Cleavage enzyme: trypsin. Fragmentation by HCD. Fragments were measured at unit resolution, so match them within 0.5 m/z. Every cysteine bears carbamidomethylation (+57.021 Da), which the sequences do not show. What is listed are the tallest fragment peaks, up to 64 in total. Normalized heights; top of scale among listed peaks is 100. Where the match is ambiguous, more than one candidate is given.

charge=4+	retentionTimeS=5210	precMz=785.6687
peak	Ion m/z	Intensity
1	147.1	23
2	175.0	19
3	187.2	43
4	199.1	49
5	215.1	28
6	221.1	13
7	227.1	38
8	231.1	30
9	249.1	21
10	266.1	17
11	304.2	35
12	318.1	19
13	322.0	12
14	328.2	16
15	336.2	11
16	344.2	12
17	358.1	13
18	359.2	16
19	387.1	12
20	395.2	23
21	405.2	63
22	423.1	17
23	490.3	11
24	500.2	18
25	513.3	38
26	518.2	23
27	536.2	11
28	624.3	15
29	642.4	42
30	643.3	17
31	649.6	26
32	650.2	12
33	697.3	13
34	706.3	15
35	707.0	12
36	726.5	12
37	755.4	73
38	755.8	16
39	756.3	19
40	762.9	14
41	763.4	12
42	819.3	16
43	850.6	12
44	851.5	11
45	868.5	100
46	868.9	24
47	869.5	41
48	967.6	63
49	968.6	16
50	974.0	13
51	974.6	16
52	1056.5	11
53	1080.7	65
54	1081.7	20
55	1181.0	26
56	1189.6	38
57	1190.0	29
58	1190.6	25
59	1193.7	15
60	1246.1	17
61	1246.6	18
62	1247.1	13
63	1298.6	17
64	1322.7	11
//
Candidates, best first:
#1 SSFTILLSNTETHEEKEILVLLEHQTK: 99%
Mods: none
Formula: C139H227N35O47
Mass error: +0.3 ppm
Measured neutral mass: 3138.646 Da
Order taken from the database: F3-I5, S8-K16, E17-I18, H24-K27
Annotation: 147.1: y1 or a2; 175.0: b2; 304.2: b3-H2O; 395.2: a4; 405.2: b4-H2O; 513.3: y4; 518.2: b5-H2O; 536.2: b5; 642.4: y5; 643.3: y5 M+1; 755.4: y6; 868.5: y7; 868.9: y22+++; 967.6: y8; 968.6: y8 M+1; 974.0: b17++ or y16++; 1080.7: y9; 1081.7: y9 M+1; 1189.6: y20++; 1193.7: b11 or y10; 1246.6: y21++; 1322.7: y11